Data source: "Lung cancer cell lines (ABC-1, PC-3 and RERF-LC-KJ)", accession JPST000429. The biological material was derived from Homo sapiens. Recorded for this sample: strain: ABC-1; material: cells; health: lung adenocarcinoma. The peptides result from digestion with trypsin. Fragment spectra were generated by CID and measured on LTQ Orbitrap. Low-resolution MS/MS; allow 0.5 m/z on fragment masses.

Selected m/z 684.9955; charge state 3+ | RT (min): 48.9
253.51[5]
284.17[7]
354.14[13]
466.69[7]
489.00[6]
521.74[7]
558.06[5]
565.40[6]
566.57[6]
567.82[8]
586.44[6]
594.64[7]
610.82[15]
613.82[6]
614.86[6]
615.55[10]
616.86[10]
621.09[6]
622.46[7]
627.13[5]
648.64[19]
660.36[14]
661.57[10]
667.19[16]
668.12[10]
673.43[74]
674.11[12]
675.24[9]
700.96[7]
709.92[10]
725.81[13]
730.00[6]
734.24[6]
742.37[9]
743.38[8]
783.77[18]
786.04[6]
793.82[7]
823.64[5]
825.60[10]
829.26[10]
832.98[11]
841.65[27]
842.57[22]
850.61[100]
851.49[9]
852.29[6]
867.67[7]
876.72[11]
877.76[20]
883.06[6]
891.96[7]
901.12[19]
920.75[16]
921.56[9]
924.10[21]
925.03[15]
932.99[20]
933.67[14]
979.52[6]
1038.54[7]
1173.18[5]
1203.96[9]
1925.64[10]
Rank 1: STLDSMVVSHGNETQLTPH (0.99)
Theoretical neutral mass: 2051.9582 Da
Precursor error: +3.1 ppm
Share of listed intensity explained: 39%
Bond coverage: 10 of 18
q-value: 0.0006
Protein's organism: Homo sapiens
Stretches of unproven order: S1-T2, D4-M6, S9-N12, E13-T14, P18-H19
Annotated peaks: 354.14 is y3, 825.60 is y7, 610.82 is y11²⁺, 660.36 is y12²⁺, 709.92 is y13²⁺, 876.72 is y16²⁺, 932.99 is y17²⁺, 622.46 is y17³⁺, 734.24 is b7, 614.86 is b12²⁺, 730.00 is b14²⁺, 793.82 is b15²⁺, 850.61 is b16²⁺, 901.12 is b17²⁺, 979.52 is y9-NH3, 700.96 is y13-H2O²⁺, 924.10 is y17-H2O²⁺, 284.17 is b3-H2O, 841.65 is b16-H2O²⁺, 891.96 is b17-H2O²⁺